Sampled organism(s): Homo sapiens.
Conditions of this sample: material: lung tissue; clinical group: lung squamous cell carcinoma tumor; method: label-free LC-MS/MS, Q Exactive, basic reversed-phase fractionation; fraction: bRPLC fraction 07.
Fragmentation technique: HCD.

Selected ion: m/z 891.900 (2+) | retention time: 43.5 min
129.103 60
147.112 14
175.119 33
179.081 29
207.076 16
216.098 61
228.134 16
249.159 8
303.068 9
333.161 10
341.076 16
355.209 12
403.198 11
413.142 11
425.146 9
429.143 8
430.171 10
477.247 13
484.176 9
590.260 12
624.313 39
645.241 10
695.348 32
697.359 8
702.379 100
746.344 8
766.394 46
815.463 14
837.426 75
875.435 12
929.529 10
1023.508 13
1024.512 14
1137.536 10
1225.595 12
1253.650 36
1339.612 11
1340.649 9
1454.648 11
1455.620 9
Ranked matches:
1. TNLDDSNWAAAFSSQR | 90%
Matched intensity: 44%; Bonds covered: 11 of 15; Protein: Nuclear pore complex protein Nup107 (NUP107, P57740); Protein positions: 103-118; Organism: Homo sapiens; Measured neutral mass: 1781.785 Da
Annotated peaks: {"837.43": "y8", "216.10": "b2", "766.39": "y7", "624.31": "y5", "175.12": "y1", "695.35": "y6", "228.13": "internal-NL", "1024.51": "y9 13C", "1023.51": "y9", "477.25": "y4", "1339.61": "y12", "1454.65": "y13", "1137.54": "y10"}